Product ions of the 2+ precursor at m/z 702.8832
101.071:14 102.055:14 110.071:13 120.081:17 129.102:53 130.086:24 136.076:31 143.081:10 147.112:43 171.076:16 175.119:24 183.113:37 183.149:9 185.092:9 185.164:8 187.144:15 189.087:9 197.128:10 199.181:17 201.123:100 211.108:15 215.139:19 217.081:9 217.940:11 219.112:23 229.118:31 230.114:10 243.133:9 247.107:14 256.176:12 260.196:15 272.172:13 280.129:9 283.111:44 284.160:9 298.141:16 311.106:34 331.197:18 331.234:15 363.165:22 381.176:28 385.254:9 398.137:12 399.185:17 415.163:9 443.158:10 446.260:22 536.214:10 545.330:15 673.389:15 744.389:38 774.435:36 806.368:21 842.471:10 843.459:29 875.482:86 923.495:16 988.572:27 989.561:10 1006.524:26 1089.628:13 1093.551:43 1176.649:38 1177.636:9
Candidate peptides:
  EVSTLTTQVDALK (prob. 99%)
Formula: C60H105N15O23 | Error: +0.8 ppm | Bond coverage: 10 of 12 | Protein: CAP-Gly domain-containing linker protein 2 isoform X1 (clip2, A0A8M9Q4W2) | Protein positions: 832-844 | Organism: Danio rerio | Neutral mass: 1403.752 Da | Order taken from the database: E1-V2, S3-T4
Interpreted peaks: Q immonium (101.071) | a1+ (102.055) | y1-H2O+ (129.102) | y1-NH3+ (130.086) | y1+ (147.112) | a2+ (201.123) | b2-H2O+ (211.108) | b2+ (229.118) | y2+ (260.196) | b3-H2O+ (298.141) | y3+ (331.234) | b4-H2O+ (399.185) | y4+ (446.260) | y5+ (545.330) | y6+ (673.389) | y7+ (774.435) | y8+ (875.482) | y9+ (988.572) | y11+ (1176.649)
Probably mixed in: M(+15.99)YSYVTEELPR (2+, m/z 702.33): y1+ (175.119) | y2+ (272.172) | b2+ (311.106) | y3+ (385.254) | b3+ (398.137) | y6+ (744.389) | y7+ (843.459) | y8+ (1006.524) | y9+ (1093.551)

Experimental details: Biological source: Danio rerio. The peptides come from proteins digested with trypsin. Recorded on Q Exactive.